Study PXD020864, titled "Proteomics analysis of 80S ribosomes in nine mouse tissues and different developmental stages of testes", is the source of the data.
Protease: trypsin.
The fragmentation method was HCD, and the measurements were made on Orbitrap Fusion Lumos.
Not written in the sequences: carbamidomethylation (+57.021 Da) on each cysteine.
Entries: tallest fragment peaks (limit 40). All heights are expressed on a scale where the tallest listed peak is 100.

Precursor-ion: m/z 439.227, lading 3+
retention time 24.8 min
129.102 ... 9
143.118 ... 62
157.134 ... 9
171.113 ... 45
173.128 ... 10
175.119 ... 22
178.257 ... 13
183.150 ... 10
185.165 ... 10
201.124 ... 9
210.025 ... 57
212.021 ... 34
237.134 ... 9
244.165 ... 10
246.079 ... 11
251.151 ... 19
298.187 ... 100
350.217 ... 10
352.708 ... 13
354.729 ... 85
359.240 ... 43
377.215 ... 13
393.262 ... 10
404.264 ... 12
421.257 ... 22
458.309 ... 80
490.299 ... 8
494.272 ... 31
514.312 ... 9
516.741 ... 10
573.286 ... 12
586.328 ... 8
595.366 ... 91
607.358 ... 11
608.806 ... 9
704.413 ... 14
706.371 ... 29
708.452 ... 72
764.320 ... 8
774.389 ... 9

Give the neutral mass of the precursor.
The value is 1314.659 Da, the product of (m/z − 1.00728) and 3.

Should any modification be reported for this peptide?
No, none.

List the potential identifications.
1. VALEEMENKPR (high, 99%)

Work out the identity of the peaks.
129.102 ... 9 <?>
143.118 ... 62 <a2>
157.134 ... 9 <?>
171.113 ... 45 <b2>
173.128 ... 10 <?>
175.119 ... 22 <y1>
178.257 ... 13 <?>
183.150 ... 10 <?>
185.165 ... 10 <?>
201.124 ... 9 <?>
210.025 ... 57 <?>
212.021 ... 34 <?>
237.134 ... 9 <?>
244.165 ... 10 <?>
246.079 ... 11 <?>
251.151 ... 19 <?>
298.187 ... 100 <?>
350.217 ... 10 <?>
352.708 ... 13 <?>
354.729 ... 85 <?>
359.240 ... 43 <?>
377.215 ... 13 <?>
393.262 ... 10 <?>
404.264 ... 12 <?>
421.257 ... 22 <?>
458.309 ... 80 <?>
490.299 ... 8 <?>
494.272 ... 31 <?>
514.312 ... 9 <y4>
516.741 ... 10 <y8^2>
573.286 ... 12 <y9^2>
586.328 ... 8 <?>
595.366 ... 91 <?>
607.358 ... 11 <?>
608.806 ... 9 <y10^2>
704.413 ... 14 <?>
706.371 ... 29 <?>
708.452 ... 72 <?>
764.320 ... 8 <?>
774.389 ... 9 <y6>
Probable second peptide in the scan: AVLHVALR [z=2] - y3 359.240, b4 421.257, y4 458.309, y5 595.366, y6 708.452